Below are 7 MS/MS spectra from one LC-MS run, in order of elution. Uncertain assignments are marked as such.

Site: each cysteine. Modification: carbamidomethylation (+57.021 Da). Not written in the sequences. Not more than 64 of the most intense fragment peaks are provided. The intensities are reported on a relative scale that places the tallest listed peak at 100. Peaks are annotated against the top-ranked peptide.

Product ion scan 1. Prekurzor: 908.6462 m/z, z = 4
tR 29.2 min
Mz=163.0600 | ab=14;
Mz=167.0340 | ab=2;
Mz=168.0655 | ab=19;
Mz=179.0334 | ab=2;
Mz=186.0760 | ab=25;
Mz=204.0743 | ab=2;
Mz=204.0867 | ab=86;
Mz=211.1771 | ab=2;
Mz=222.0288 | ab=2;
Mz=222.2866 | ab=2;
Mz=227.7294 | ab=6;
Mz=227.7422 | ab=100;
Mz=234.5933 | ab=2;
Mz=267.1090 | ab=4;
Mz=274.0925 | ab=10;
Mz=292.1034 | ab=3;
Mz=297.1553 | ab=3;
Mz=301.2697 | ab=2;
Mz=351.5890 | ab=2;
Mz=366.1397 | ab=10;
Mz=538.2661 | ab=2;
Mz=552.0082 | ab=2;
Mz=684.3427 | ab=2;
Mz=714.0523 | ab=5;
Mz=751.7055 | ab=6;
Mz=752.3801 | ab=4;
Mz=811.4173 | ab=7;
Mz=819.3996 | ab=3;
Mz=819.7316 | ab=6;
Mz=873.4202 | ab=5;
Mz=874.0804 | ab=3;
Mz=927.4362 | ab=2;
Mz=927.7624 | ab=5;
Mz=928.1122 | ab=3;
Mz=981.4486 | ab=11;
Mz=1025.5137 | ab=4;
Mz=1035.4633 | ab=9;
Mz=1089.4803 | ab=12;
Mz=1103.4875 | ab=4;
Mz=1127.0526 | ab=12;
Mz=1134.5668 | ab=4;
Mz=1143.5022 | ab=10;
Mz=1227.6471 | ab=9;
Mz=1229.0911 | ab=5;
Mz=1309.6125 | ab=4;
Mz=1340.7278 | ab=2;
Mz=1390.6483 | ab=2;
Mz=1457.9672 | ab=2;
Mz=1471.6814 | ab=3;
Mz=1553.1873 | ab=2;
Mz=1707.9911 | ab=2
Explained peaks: {"ox HexNAc-2H2O": 168.0655, "ox HexNAc-H2O": 186.0760, "ox HexNAc": 204.0867, "b2": 267.1090, "y7^3": 297.1553, "ox HexHexNAc": 366.1397, "Y1^3": 751.7055, "Y2^3": 819.3996, "Y2^3 M+1": 819.7316, "Y3^3": 873.4202, "Y4^3": 927.4362, "Y4^3 M+1": 927.7624, "Y5^3": 981.4486, "Y0^2": 1025.5137, "Y1^2": 1127.0526, "y10": 1227.6471, "Y3^2": 1309.6125, "y11": 1340.7278, "Y4^2": 1390.6483, "Y5^2": 1471.6814}
Matches: {"HENNTNLPIQHEFSLTR carrying about 1582 Da of N-glycan of unsettled composition": "90%"}

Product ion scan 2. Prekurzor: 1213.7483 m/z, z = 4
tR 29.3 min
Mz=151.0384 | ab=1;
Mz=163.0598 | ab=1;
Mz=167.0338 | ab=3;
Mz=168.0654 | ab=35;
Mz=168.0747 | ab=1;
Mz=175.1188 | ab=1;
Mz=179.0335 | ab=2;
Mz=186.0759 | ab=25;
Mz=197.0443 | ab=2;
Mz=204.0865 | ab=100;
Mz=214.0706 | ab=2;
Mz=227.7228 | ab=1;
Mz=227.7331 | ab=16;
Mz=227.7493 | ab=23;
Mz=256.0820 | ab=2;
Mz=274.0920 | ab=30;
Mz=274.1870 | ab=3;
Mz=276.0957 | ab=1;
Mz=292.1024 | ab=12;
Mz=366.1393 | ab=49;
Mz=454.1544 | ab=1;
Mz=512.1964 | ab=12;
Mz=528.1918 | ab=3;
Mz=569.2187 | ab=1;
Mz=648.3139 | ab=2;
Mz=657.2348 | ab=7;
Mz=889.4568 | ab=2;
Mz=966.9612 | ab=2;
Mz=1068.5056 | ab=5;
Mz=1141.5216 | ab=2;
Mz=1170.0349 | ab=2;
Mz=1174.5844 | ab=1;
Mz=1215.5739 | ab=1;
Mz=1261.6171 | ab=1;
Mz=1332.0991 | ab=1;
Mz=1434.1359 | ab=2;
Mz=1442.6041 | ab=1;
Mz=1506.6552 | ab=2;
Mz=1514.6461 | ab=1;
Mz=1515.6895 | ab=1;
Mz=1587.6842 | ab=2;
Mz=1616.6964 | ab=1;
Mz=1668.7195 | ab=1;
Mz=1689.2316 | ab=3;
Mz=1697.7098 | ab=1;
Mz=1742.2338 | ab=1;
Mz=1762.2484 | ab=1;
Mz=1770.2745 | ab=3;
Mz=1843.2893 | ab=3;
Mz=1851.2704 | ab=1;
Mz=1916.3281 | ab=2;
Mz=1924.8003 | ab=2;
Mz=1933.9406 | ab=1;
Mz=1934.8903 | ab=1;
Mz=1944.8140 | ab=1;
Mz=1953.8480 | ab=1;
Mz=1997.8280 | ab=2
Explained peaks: {"ox HexNAc-2H2O": 168.0654, "y1": 175.1188, "ox HexNAc-H2O": 186.0759, "ox HexNAc": 204.0865, "ox NeuAc-H2O": 274.0920, "y2": 274.1870, "ox NeuAc": 292.1024, "ox HexHexNAc": 366.1393, "ox HexHexNAcFuc": 512.1964, "ox Hex2HexNAc": 528.1918, "y5": 648.3139, "ox HexHexNAcNeuAc": 657.2348, "y7": 889.4568, "Y0^2": 966.9612, "Y1^2": 1068.5056, "Y1+Fuc^2": 1141.5216, "Y2^2": 1170.0349, "y10": 1174.5844, "y11": 1261.6171, "Y4^2": 1332.0991}
Matches: {"SPQSN(HexNAc6Hex6Fuc1NeuAc2)GTSGVEQICVDVR": "90%"}
Modifications: an N-glycan of composition HexNAc6Hex6Fuc1NeuAc2 on N5
Calculated mass: 4850.9426 Da
Precursor mass error: +4.4 ppm
Stretches of unproven order: S1-T7, G9-E11, Q12-I13, C14-D16

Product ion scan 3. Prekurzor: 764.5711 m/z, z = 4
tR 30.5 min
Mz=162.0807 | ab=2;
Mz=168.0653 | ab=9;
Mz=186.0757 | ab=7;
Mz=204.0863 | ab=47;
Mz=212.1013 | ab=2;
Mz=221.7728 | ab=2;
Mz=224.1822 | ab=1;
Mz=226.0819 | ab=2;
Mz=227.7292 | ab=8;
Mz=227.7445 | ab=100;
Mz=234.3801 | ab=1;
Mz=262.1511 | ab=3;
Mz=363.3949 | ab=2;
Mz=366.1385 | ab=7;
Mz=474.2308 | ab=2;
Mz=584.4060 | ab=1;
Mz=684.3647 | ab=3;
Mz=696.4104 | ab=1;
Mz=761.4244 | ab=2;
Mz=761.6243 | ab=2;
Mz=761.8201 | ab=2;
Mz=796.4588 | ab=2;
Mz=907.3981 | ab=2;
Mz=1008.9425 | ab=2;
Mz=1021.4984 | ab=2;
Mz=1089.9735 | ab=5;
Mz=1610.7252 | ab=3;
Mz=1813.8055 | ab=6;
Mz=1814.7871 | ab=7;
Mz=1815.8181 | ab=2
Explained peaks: {"ox HexNAc-2H2O": 168.0653, "ox HexNAc-H2O": 186.0757, "ox HexNAc": 204.0863, "y2": 262.1511, "ox HexHexNAc": 366.1385, "y4": 474.2308, "y6": 684.3647, "Y1^2": 907.3981, "Y2^2": 1008.9425, "Y3^2": 1089.9735, "Y0": 1610.7252, "Y1": 1813.8055}
Matches: {"FENQTCFPLPDSR with an N-glycan of about 1445 Da, composition not settled": "90%"}

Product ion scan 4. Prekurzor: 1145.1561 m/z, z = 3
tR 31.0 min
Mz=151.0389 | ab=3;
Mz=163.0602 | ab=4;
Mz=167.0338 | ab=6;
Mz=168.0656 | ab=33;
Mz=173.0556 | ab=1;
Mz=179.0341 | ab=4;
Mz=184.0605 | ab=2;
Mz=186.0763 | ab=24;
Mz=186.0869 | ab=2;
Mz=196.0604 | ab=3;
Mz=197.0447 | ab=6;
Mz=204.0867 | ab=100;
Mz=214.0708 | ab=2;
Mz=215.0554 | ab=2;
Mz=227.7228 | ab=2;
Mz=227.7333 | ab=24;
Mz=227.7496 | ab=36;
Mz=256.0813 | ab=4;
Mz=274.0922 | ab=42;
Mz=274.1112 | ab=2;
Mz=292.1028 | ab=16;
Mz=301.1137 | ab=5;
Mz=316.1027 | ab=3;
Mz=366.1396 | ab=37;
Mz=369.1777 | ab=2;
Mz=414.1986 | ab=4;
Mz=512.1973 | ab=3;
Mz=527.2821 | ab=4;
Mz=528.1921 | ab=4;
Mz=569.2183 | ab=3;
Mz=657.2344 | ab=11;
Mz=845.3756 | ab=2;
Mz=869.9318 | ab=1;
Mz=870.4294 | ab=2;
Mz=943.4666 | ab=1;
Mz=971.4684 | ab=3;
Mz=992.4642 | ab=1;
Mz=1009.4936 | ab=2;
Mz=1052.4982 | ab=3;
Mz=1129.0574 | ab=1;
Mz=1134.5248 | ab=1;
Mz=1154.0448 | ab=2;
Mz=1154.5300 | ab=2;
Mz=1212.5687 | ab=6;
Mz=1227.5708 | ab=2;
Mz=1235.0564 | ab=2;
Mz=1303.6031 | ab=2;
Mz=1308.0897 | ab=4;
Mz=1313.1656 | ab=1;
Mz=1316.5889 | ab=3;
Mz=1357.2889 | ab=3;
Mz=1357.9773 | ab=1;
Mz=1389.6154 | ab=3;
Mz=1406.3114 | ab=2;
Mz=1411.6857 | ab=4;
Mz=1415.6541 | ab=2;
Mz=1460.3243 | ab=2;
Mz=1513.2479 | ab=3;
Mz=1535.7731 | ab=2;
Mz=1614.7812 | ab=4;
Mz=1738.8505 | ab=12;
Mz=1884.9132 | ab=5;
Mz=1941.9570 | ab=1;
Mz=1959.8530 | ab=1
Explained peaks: {"ox HexNAc-2H2O": 168.0656, "b2": 173.0556, "ox HexNAc-H2O": 186.0763, "internal-GQ": 186.0869, "ox HexNAc": 204.0867, "ox NeuAc-H2O": 274.0922, "ox NeuAc": 292.1028, "b3": 301.1137, "ox HexHexNAc": 366.1396, "b4": 414.1986, "ox HexHexNAcFuc": 512.1973, "b5": 527.2821, "ox Hex2HexNAc": 528.1921, "ox HexHexNAcNeuAc": 657.2344, "Y1^2": 869.9318, "Y1^2 M+1": 870.4294, "Y2^2": 971.4684, "y9-NH3": 992.4642, "y9": 1009.4936, "Y3^2": 1052.4982, "Y0": 1535.7731, "Y1": 1738.8505, "Y1+Fuc": 1884.9132}
Matches: {"DGQLLPSSN(HexNAc4Hex4Fuc1NeuAc1)YSNIK": "90%"}
Modifications: an N-glycan of composition HexNAc4Hex4Fuc1NeuAc1 on N9
Calculated mass: 3432.4449 Da
Precursor mass error: +0.5 ppm
Stretches of unproven order: D1-G2, P6-K14

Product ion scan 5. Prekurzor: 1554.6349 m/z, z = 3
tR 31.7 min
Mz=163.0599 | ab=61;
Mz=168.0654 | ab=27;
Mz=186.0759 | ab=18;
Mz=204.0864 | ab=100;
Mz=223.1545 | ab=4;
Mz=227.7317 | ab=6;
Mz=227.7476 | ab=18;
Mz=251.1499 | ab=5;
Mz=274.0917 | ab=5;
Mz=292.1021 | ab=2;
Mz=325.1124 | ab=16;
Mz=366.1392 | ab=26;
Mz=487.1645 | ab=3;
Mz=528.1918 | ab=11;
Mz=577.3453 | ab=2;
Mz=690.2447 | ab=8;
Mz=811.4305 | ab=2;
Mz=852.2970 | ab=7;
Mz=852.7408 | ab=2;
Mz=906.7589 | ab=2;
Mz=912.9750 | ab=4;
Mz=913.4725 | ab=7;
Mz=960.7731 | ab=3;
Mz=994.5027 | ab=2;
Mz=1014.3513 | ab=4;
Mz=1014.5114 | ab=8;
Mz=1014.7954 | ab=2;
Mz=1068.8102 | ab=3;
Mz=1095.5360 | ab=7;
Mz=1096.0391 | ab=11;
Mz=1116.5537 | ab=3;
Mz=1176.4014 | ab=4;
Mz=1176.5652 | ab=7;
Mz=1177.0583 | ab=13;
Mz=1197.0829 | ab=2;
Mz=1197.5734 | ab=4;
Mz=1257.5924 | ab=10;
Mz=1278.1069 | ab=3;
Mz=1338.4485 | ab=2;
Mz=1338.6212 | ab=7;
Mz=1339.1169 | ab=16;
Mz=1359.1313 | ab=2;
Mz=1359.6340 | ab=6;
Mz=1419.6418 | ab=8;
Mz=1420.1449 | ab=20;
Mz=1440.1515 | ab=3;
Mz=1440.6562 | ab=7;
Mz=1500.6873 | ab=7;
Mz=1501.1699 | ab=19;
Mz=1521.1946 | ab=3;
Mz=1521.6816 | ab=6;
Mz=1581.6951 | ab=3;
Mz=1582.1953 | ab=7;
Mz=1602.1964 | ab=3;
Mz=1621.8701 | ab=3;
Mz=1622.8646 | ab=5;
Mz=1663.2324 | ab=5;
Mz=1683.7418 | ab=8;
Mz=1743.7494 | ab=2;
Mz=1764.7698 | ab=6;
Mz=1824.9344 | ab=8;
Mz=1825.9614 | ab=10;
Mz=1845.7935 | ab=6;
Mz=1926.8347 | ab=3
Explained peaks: none
Matches: unidentified

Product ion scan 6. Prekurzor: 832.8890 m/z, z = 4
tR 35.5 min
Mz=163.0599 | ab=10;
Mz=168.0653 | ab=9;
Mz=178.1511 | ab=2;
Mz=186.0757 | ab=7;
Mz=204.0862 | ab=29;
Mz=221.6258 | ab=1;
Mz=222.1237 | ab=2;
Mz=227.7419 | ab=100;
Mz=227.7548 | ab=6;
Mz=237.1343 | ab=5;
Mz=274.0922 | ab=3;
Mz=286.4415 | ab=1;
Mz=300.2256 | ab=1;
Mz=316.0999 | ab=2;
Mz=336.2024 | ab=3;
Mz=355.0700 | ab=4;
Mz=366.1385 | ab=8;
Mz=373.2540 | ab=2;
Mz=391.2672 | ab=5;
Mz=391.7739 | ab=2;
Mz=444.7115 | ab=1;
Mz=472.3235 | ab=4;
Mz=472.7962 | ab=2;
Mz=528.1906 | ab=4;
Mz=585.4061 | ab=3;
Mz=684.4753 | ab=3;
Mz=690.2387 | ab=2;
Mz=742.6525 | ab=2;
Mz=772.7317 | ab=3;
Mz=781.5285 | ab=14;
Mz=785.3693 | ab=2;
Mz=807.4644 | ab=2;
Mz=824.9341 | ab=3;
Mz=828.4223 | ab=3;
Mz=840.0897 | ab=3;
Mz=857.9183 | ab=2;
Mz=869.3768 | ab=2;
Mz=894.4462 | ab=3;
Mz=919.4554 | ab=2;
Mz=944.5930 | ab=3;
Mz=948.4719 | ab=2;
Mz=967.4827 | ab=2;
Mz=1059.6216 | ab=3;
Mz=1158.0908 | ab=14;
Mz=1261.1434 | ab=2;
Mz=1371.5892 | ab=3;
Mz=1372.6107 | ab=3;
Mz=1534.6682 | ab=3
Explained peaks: {"ox HexNAc-2H2O": 168.0653, "ox HexNAc-H2O": 186.0757, "ox HexNAc": 204.0862, "b2": 237.1343, "b3": 336.2024, "ox HexHexNAc": 366.1385, "y3": 373.2540, "y7^2": 391.2672, "y4": 472.3235, "y8^2": 472.7962, "ox Hex2HexNAc": 528.1906, "y5": 585.4061, "y6": 684.4753, "y7": 781.5285, "Y2^3": 840.0897, "y8": 944.5930, "y9": 1059.6216, "Y1^2": 1158.0908}
Matches: {"VHVN(HexNAc2Hex5)SSSDNLDYPVLVVVR": "90%"}
Modifications: an N-glycan of composition HexNAc2Hex5 on N4
Calculated mass: 3327.5240 Da
Precursor mass error: +0.9 ppm
Stretches of unproven order: V1-H2, N4-L10, V17-R19

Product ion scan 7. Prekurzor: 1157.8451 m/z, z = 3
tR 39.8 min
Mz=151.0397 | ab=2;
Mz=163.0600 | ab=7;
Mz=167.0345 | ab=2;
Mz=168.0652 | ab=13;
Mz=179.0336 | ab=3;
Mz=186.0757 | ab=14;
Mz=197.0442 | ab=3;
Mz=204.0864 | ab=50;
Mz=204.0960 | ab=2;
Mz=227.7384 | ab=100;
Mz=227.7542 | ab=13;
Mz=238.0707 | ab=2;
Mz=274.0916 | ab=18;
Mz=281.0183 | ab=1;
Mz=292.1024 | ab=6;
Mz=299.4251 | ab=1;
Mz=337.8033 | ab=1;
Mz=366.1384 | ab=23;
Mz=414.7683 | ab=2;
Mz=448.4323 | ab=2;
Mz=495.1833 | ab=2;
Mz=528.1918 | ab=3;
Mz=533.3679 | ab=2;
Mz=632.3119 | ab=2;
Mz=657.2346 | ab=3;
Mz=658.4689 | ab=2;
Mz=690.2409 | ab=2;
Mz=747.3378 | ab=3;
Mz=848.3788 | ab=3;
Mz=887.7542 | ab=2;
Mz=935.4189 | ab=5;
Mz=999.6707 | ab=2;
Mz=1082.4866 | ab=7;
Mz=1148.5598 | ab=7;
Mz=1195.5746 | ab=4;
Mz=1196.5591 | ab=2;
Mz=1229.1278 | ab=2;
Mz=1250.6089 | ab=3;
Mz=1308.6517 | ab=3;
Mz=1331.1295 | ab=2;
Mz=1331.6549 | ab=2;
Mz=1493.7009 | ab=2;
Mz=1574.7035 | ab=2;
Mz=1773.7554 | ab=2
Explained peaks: {"ox HexNAc-2H2O": 168.0652, "ox HexNAc-H2O": 186.0757, "ox HexNAc": 204.0864, "ox HexHexNAc": 366.1384, "ox Hex2HexNAc": 528.1918, "y6": 632.3119, "y7": 747.3378, "y8": 848.3788, "Y3^3": 887.7542, "y9": 935.4189, "y10": 1082.4866, "Y1^2": 1148.5598, "y11": 1195.5746, "y12": 1308.6517, "Y3^2": 1331.1295}
Matches: {"GLWNNTVLIFSTDNGGQTR with an N-glycan of about 1378 Da, composition not settled": "90%"}

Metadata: The proteins were cleaved with trypsin. Fragment ions were generated by HCD.